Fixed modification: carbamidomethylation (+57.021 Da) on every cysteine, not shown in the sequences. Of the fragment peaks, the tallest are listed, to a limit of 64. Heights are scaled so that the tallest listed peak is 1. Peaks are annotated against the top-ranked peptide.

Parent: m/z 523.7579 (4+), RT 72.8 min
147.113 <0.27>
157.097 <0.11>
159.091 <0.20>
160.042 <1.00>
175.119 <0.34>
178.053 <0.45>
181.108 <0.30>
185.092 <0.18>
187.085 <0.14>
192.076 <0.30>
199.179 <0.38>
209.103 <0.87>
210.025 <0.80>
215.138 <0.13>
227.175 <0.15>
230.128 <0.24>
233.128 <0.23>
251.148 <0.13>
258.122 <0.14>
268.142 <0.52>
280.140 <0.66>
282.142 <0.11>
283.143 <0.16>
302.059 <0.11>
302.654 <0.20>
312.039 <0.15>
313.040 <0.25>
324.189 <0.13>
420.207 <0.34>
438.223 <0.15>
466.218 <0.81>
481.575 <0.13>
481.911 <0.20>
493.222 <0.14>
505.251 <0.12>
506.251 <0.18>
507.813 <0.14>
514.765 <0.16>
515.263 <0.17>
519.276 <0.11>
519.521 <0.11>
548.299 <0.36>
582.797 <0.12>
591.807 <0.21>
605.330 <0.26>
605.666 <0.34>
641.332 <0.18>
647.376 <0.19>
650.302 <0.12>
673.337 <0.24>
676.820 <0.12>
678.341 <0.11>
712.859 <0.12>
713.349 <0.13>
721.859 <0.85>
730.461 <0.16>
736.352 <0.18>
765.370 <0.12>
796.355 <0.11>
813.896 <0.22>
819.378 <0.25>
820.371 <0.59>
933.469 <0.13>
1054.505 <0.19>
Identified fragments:
immonium W: 159.091
a2: 181.108
b2: 209.103
b3: 280.140
b5 2+: 282.142
y6 2+: 324.189
y4: 420.207
a4: 438.223
b4: 466.218
y12 3+: 481.575
y12 3+ 13C: 481.911
y5: 548.299
y10-H2O 2+: 582.797
y10 2+: 591.807
y6: 647.376
b6: 650.302
y11 2+: 673.337
y12-H2O 2+: 712.859
y12-NH3 2+: 713.349
y12 2+: 721.859
y13 2+: 765.370
y14 2+: 813.896
y16-H2O 2+: 933.469
y9: 1054.505
Suggested sequence: AHAWPSPYKDYEVKKEGS (confidence 0.99)
Calculated monoisotopic mass: 2091.0062 Da
Precursor mass error: -1.7 ppm
Protein's organism: Homo sapiens
Neutral mass: 2091.002 Da
Residues whose order the peaks leave open: A1-H2, D10-E12, K15-S18

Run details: Organisms in this study: Homo sapiens and Mus musculus. The peptides result from digestion with trypsin. Instrument = Q Exactive.